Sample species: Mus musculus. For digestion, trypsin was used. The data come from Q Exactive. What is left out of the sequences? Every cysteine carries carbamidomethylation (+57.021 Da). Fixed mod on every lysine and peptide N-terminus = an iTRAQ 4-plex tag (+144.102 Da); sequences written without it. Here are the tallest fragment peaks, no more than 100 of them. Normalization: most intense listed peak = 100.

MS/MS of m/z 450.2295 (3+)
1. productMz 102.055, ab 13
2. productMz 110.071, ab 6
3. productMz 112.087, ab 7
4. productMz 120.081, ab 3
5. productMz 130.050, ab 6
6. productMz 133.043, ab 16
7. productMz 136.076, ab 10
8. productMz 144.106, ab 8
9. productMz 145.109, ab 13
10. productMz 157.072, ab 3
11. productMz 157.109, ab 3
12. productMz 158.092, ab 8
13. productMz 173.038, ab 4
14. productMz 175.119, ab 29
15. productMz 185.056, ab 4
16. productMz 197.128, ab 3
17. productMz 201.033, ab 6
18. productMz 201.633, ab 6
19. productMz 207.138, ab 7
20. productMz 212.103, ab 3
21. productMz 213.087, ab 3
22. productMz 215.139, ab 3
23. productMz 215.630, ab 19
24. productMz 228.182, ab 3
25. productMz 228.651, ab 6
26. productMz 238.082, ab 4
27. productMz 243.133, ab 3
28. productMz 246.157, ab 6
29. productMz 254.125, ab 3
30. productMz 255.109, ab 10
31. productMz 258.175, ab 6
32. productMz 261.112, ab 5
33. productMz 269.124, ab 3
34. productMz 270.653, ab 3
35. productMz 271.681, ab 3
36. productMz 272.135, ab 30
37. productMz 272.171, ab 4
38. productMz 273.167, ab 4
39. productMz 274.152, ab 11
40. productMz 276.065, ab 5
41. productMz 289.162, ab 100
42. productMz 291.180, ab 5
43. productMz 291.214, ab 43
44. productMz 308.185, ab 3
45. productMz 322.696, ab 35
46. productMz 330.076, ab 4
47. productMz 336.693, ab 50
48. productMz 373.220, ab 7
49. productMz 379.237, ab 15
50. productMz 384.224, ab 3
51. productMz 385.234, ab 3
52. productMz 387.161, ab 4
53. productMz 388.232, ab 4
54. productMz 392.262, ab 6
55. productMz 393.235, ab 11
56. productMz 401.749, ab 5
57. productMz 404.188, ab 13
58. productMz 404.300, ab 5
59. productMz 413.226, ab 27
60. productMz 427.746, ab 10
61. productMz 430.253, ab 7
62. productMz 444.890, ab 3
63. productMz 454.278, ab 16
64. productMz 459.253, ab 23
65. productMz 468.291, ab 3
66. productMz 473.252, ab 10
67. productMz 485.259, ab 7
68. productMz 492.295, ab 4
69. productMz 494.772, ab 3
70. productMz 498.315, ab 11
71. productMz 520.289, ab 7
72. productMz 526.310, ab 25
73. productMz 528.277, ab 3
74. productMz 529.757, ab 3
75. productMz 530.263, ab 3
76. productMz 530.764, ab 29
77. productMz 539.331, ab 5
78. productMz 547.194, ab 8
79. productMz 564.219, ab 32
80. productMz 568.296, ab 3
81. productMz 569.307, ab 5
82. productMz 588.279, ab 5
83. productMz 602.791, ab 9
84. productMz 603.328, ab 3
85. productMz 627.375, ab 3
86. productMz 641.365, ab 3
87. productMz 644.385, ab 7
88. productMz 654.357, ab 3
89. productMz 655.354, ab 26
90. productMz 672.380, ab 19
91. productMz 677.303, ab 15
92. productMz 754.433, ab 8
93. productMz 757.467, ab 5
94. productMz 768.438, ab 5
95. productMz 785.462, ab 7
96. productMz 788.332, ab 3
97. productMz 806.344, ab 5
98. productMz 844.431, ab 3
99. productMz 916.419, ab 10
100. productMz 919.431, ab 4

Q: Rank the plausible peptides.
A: ERLELCDNR
Estimated confidence: near certain, 99%
Lower-ranked matches: -

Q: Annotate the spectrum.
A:
| m/z | ion |
|---|---|
| 102.055 | imm(E) |
| 112.087 | imm(R-17) |
| 133.043 | imm(C(cam)) |
| 145.109 | whole tag |
| 157.109 | y1-18 |
| 158.092 | y1-17 |
| 175.119 | y1 |
| 215.139 | internal LE-28 |
| 215.630 | b2^2 |
| 243.133 | internal LE |
| 246.157 | a1 |
| 272.135 | y2-17 |
| 272.171 | b3^2 |
| 274.152 | b1 |
| 276.065 | internal CD |
| 289.162 | y2 |
| 336.693 | b4^2 |
| 387.161 | y3-17 |
| 393.235 | b5^2 |
| 404.188 | y3 |
| 413.226 | b2-17 |
| 430.253 | b2 |
| 473.252 | b6^2 |
| 526.310 | b3-17 |
| 529.757 | y8-17^2 |
| 530.263 | y8-17^2+i |
| 530.764 | b7^2 |
| 547.194 | y4-17 |
| 564.219 | y4 |
| 644.385 | a4 |
| 655.354 | b4-17 |
| 672.380 | b4 |
| 677.303 | y5 |
| 757.467 | a5 |
| 768.438 | b5-17 |
| 785.462 | b5 |
| 788.332 | y6-18 |
| 806.344 | y6 |
| 919.431 | y7 |

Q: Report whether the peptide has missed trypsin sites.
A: The chain stayed uncut after R2, which makes 1.